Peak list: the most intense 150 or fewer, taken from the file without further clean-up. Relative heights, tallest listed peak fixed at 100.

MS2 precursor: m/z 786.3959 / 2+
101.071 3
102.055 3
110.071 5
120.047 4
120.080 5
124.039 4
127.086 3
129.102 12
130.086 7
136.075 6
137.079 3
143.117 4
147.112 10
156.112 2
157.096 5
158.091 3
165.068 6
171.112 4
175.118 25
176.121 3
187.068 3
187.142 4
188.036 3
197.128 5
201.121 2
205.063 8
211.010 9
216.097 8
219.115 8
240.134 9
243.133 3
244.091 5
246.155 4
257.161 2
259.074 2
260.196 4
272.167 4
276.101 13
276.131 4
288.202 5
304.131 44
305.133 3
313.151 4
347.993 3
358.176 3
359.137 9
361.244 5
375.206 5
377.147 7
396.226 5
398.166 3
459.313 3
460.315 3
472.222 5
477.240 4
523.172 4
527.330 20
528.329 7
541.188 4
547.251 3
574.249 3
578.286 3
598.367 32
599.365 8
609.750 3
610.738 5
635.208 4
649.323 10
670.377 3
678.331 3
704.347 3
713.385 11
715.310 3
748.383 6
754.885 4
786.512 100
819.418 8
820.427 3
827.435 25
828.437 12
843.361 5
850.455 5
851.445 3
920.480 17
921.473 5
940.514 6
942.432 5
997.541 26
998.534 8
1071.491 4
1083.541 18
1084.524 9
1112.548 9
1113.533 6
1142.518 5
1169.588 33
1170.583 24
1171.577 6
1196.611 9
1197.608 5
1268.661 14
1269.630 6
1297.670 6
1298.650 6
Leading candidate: VGM(+15.99)VGDGINDAPALAR [confident]
Mods: oxidation on M3; Molecular formula: C65H110N20O23S; Theoretical neutral mass: 1570.7773 Da; Mass error: -0.1 ppm; Share of listed intensity explained: 43%; Bonds covered: 13 of 15; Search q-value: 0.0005; Precursor neutral mass: 1570.777 Da
Assigned peaks: b3+ at 304.131, y12+ at 1169.588, y6+ at 598.367, y10+ at 997.541, y8+ at 827.435, y1+ at 175.118, y12+ iso1 at 1170.583, y5+ at 527.330, y13+ at 1268.661, y8+ iso1 at 828.437, a2+ at 129.102, y7+ at 713.385, y11+ at 1112.548, b3-CH4SO+ at 240.134, int. GM(+15.99) at 205.063, y6+ iso1 at 599.365, y5+ iso1 at 528.329, y12+ iso2 at 1171.577, y9+ at 940.514, b12+ at 1142.518, b2+ at 157.096, int. GI-CO at 143.117, y2+ at 246.155, int. GI at 171.112, y1-NH3+ at 158.091, b3+ iso1 at 305.133, y1+ iso1 at 176.121, int. NDAP at 398.166

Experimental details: The digesting enzyme was trypsin. The instrument was Q Exactive HF-X.